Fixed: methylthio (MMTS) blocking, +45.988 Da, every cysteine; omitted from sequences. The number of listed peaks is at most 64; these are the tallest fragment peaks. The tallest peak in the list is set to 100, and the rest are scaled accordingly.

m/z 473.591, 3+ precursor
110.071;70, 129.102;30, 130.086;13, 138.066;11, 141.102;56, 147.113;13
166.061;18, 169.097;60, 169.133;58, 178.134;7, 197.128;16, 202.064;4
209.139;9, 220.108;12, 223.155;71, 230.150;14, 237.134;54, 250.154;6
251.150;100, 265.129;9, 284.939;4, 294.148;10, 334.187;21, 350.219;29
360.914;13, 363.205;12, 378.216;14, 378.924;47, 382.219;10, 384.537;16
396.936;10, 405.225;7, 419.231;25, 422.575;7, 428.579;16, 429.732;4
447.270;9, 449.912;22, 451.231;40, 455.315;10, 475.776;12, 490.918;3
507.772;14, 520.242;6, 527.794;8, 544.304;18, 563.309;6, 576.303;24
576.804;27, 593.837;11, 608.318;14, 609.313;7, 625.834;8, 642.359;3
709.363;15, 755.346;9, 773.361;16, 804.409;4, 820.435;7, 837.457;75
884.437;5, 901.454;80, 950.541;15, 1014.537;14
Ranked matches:
1) APVHLPQRPEM[Oxidation]K 99%
Theoretical neutral mass: 1417.7500 Da | Bonds covered: 9 of 11 | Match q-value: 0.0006 | Source protein: Bromodomain-containing protein 4 (BRD4, O60885)
Peak identities: 110.071 (immonium H), 129.102 (y1-H2O), 130.086 (y1-NH3), 141.102 (a2), 147.113 (y1), 169.097 (b2), 230.150 (y2-CH4SO), 250.154 (b3-H2O), 294.148 (y2), 334.187 (int. PVH), 350.219 (int. VHL), 363.205 (b7-H2O++), 382.219 (int. PQR), 384.537 (y9+++), 405.225 (b4), 419.231 (y7-CH4SO++), 447.270 (int. PVHL), 449.912 (y11+++), 451.231 (y7++), 475.776 (y8-CH4SO++), 507.772 (y8++), 520.242 (y4), 544.304 (y9-CH4SO++), 563.309 (b10++), 576.303 (y9++), 576.804 (y9++ iso1), 593.837 (y10-CH4SO++), 608.318 (int. PQRPE), 625.834 (y10++), 755.346 (int. PQRPEM[Oxidation]), 804.409 (y6), 837.457 (y7-CH4SO), 901.454 (y7), 950.541 (y8-CH4SO), 1014.537 (y8)

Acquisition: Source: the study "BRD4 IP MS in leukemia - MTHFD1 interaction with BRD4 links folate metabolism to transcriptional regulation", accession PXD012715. The analysed material came from Homo sapiens. The digest was prepared with trypsin. These are HCD spectra acquired on Q Exactive.